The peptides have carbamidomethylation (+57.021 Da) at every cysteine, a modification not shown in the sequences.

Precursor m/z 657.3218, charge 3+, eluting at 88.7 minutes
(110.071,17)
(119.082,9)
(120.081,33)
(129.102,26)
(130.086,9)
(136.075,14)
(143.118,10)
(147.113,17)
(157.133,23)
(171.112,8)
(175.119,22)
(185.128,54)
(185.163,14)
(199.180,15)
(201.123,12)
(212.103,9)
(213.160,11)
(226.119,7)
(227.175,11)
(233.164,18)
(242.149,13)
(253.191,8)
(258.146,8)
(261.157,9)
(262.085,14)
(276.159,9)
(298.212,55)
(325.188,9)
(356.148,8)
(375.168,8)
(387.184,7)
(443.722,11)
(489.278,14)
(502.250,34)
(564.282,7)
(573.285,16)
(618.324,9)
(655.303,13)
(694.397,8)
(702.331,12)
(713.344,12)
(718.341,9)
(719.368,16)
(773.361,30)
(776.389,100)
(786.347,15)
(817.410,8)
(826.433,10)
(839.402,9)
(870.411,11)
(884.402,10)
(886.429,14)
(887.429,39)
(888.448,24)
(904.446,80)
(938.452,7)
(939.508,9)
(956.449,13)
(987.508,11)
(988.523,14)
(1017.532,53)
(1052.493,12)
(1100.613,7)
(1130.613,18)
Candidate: TPQQAEMLGLQAEAPEEK
Probability correct: 99%
Competing matches: none close
Chemical formula: C83H136N22O31S
Mass error: -1.4 ppm
Explained intensity: 22%
Bond coverage: 10 of 17
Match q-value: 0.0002
Organism: Mus musculus
Residues whose order the peaks leave open: T1-P2, Q3-E6, L8-G9, L10-Q11, P15-E16
Explained peaks:
147.11	y1
276.16	y2
502.25	y4
573.29	y5
702.33	y6
773.36	y7
387.18	y7++
886.43	y16++
655.30	b6
786.35	b7
956.45	b9
129.10	y1-H2O
130.09	y1-NH3
258.15	y2-H2O
884.40	y8-NH3
171.11	a2
356.15	PEE internal
Likely interfering peptide: ALLLQGTESLNR (2+, m/z 657.87): y1 175.12, b2 185.13, b3 298.21, y4 489.28, y5 618.32, y6 719.37, y7 776.39, y8 904.45, y9 1017.53, y10 1130.61

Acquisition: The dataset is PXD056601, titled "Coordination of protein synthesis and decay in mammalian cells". Material from Mus musculus was analysed. The digestion used trypsin. The spectra come from Orbitrap Exploris 480, and fragmentation was by HCD.